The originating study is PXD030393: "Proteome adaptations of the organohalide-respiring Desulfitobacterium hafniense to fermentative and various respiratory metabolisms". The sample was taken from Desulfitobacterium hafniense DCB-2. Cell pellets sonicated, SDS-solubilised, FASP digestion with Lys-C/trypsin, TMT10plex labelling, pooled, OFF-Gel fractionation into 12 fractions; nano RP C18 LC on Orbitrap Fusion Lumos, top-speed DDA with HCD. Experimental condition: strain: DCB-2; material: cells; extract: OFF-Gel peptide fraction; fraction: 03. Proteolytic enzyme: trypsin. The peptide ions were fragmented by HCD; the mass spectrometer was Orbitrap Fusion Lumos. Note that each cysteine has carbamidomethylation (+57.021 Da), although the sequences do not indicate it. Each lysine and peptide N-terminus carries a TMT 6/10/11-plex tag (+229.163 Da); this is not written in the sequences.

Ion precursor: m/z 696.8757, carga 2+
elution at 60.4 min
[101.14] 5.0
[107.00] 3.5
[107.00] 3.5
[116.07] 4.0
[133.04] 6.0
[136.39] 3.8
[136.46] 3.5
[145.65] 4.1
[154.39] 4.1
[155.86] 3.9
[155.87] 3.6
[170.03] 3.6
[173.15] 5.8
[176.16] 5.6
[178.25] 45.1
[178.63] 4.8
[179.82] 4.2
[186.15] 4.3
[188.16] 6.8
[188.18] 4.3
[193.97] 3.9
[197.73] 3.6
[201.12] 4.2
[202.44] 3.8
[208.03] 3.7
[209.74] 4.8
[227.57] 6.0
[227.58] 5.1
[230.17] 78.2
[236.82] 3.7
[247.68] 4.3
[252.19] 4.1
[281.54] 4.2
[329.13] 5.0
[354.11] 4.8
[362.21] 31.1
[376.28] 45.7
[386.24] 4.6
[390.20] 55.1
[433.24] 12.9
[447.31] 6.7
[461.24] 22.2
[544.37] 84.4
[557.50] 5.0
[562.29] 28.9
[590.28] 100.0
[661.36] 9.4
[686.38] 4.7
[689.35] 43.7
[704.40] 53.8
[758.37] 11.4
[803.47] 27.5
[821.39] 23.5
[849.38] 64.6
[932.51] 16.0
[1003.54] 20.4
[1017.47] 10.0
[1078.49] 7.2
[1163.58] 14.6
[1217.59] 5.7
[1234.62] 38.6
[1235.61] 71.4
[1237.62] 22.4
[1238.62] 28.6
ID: CAEVCPAK
Estimated confidence: 99%
Formula: C53[13C]8H103N13[15N]2O17S2
Monoisotopic mass: 1391.7307 Da
Mass error: +4.4 ppm
Matched intensity: 65%
Protein: Pyruvate:ferredoxin oxidoreductase (Dhaf_0054, B8FY18)
Protein positions: 753-760
Annotated peaks:
[101.14] 5.0 n/a
[107.00] 3.5 n/a
[107.00] 3.5 n/a
[116.07] 4.0 n/a
[133.04] 6.0 Imm-C(cam)
[136.39] 3.8 n/a
[136.46] 3.5 n/a
[145.65] 4.1 n/a
[154.39] 4.1 n/a
[155.86] 3.9 n/a
[155.87] 3.6 n/a
[170.03] 3.6 n/a
[173.15] 5.8 n/a
[176.16] 5.6 n/a
[178.25] 45.1 n/a
[178.63] 4.8 n/a
[179.82] 4.2 n/a
[186.15] 4.3 n/a
[188.16] 6.8 n/a
[188.18] 4.3 n/a
[193.97] 3.9 n/a
[197.73] 3.6 n/a
[201.12] 4.2 n/a
[202.44] 3.8 n/a
[208.03] 3.7 n/a
[209.74] 4.8 n/a
[227.57] 6.0 n/a
[227.58] 5.1 n/a
[230.17] 78.2 intact tag
[236.82] 3.7 n/a
[247.68] 4.3 n/a
[252.19] 4.1 n/a
[281.54] 4.2 n/a
[329.13] 5.0 internal CPA
[354.11] 4.8 n/a
[362.21] 31.1 a1
[376.28] 45.7 y1
[386.24] 4.6 n/a
[390.20] 55.1 b1
[433.24] 12.9 a2
[447.31] 6.7 y2
[461.24] 22.2 b2
[544.37] 84.4 y3
[557.50] 5.0 n/a
[562.29] 28.9 a3
[590.28] 100.0 b3
[661.36] 9.4 a4
[686.38] 4.7 n/a
[689.35] 43.7 b4
[704.40] 53.8 y4
[758.37] 11.4 n/a
[803.47] 27.5 y5
[821.39] 23.5 a5
[849.38] 64.6 b5
[932.51] 16.0 y6
[1003.54] 20.4 y7
[1017.47] 10.0 b7
[1078.49] 7.2 n/a
[1163.58] 14.6 n/a
[1217.59] 5.7 n/a
[1234.62] 38.6 n/a
[1235.61] 71.4 n/a
[1237.62] 22.4 n/a
[1238.62] 28.6 n/a